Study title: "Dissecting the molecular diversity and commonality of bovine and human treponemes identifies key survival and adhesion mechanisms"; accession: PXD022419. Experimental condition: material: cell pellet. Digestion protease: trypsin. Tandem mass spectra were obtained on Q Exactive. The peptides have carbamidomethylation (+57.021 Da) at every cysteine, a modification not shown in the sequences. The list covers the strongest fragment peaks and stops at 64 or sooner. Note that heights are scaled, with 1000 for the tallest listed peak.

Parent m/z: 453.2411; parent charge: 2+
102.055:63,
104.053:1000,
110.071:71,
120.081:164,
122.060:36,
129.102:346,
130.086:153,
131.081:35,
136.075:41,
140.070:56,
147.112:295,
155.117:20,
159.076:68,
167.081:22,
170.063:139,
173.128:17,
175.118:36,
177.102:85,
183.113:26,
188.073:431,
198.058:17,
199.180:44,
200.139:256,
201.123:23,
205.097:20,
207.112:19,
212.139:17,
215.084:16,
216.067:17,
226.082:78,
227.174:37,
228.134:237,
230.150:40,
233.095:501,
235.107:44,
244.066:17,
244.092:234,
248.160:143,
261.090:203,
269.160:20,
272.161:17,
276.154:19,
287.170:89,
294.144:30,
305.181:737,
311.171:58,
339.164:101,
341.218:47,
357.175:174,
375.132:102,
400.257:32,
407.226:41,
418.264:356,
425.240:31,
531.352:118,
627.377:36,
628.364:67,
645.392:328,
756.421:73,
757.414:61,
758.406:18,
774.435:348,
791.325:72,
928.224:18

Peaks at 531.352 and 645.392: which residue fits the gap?
It works out to 114.040, which fits asparagine (N) (residue mass 114.043).

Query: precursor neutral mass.
904.468 Da [(m/z − 1.00728) × 2].

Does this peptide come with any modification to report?
No, nothing to report.

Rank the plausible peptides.
1. MENLIGTK [99%]

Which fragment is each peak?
{"102.055": "imm E", "104.053": "imm M", "129.102": "y1-H2O", "130.086": "y1-NH3", "131.081": "internal GT-CO", "147.112": "y1", "159.076": "internal GT", "199.180": "internal LI-CO", "200.139": "internal NL-CO", "201.123": "y4-NH3^2", "226.082": "internal EN-H2O", "227.174": "internal LI", "228.134": "internal NL", "230.150": "y2-H2O", "233.095": "a2", "244.092": "internal EN", "248.160": "y2", "261.090": "b2", "272.161": "internal IGT", "287.170": "y3-H2O", "305.181": "y3", "339.164": "internal ENL-H2O", "341.218": "internal NLI", "357.175": "internal ENL", "375.132": "b3", "400.257": "y4-H2O", "418.264": "y4", "531.352": "y5", "627.377": "y6-H2O", "628.364": "y6-NH3", "645.392": "y6", "756.421": "y7-H2O", "757.414": "y7-NH3", "774.435": "y7"}

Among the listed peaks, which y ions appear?
y1, y2, y3, y4, y5, y6 and y7.

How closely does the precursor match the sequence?
The calculated m/z is 453.2417, so the error is -1.3 ppm.

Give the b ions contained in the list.
b2 and b3.